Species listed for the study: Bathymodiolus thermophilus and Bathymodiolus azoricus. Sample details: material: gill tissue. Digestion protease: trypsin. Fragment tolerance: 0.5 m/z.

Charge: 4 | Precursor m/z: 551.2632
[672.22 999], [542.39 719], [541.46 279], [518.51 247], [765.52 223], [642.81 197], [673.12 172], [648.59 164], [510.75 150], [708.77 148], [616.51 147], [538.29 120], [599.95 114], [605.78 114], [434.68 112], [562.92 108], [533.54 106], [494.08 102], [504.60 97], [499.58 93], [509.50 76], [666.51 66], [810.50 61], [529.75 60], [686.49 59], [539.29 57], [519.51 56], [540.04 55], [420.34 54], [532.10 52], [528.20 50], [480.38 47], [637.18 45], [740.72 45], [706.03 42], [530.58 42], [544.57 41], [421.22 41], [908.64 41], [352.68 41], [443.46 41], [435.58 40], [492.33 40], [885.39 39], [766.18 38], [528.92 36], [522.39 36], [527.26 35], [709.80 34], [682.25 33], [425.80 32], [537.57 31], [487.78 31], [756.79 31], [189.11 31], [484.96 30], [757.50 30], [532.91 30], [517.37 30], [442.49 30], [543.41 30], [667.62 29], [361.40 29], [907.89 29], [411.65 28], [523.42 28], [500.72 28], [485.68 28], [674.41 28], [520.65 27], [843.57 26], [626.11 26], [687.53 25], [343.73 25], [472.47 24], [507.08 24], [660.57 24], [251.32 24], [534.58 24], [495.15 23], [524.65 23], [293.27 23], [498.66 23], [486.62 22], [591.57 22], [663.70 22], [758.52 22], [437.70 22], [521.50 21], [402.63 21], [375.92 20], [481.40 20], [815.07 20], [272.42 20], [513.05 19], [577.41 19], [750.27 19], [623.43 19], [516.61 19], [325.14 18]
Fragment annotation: y11²⁺ = 616.51, y13²⁺ +AI = 708.77, y14²⁺ +N = 765.52, y14³⁺ = 510.75, y16³⁺ +GV = 562.92, y19³⁺ +AQE = 672.22, b2 +ST = 189.11, b5 +AQE = 517.37, b12²⁺ or y17³⁺ = 605.78, y18³⁺ or b13²⁺ = 648.59
Candidates: {"STAQEGVNAITHSSDEDNAKK": "95%"}
Modified residues: none
Formula: C88H144N28O38
Calculated mass: 2201.0196 Da
Precursor error: +1.8 ppm
Explained intensity: 30%
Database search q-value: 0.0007
Observed mass: 2201.024 Da